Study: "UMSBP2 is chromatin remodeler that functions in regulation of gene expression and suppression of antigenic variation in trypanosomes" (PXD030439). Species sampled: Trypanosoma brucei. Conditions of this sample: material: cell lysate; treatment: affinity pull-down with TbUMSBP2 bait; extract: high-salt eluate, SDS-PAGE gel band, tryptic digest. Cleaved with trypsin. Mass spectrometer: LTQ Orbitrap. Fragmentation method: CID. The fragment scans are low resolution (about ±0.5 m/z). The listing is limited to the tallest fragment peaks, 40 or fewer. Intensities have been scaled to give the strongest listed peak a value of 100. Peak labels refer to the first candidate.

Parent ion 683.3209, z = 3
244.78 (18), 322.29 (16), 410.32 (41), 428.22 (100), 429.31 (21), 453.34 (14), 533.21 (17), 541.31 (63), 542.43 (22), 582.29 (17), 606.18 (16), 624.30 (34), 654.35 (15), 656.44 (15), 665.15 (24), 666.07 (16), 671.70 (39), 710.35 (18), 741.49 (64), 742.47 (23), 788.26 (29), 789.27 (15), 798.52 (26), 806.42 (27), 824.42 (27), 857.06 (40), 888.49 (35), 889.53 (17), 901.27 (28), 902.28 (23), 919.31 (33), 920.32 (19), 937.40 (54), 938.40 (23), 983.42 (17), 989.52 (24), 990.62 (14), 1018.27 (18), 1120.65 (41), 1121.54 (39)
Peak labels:
322.29 → y2
453.34 → y3
582.29 → y4
710.35 → y5
983.42 → y7
533.21 → b10++
798.52 → b14++
937.40 → b16++
857.06 → y14-H2O++
806.42 → y6-NH3 or y13-H2O++
Leading candidate: M(+15.99)AVTFIGNNTC(+57.02)IQEMFR (almost certain)
Modified residues: oxidation on M1 and carbamidomethylation on C11; Chemical formula: C87H138N24O27S3; Calculated mass: 2046.9325 Da; Mass error: +4.1 ppm; Backbone bonds with an ion: 6 of 16; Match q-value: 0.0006; From protein: Tubulin beta chain (TB927.1.2330, Q4GYY6); Protein positions: 363-379; Neutral mass: 2046.941 Da; Stretches of unproven order: M1-T10, C11-I12